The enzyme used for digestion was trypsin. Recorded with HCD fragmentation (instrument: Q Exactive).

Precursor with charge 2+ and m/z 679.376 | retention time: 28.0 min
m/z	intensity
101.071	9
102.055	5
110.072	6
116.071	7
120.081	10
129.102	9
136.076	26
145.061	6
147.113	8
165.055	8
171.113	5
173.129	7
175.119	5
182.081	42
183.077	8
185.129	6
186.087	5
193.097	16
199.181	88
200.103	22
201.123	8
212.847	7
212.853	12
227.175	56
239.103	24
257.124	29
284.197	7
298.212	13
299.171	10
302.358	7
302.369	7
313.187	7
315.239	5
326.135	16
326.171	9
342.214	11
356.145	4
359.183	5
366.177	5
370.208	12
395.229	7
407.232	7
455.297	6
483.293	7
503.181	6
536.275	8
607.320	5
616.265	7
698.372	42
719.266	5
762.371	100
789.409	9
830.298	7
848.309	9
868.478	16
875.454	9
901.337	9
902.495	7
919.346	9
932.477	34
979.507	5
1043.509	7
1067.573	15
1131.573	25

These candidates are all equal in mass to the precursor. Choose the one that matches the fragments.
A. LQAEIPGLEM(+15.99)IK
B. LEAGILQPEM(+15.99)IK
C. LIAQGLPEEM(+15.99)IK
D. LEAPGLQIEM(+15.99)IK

Option C: LIAQGLPEEM(+15.99)IK. b and y ion matches: 4 for A, 3 for B, 10 for C and 3 for D.

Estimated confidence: confident
Peak annotations:
- 101.071: Q immonium
- 102.055: E immonium
- 129.102: y1-H2O+
- 147.113: y1+
- 199.181: a2+
- 227.175: b2+
- 257.124: int. AQG
- 298.212: b3+
- 299.171: int. QGL
- 313.187: int. IAQ
- 356.145: int. PEE
- 370.208: int. IAQG
- 407.232: y3+
- 455.297: a5+
- 483.293: b5+
- 503.181: int. PEEM(+15.99)
- 536.275: y4+
- 616.265: int. PEEM(+15.99)I
- 698.372: y6-CH4SO+
- 762.371: y6+
- 868.478: y8-CH4SO+
- 875.454: y7+
- 932.477: y8+
- 1043.509: y9-NH3+
- 1067.573: y10-CH4SO+
- 1131.573: y10+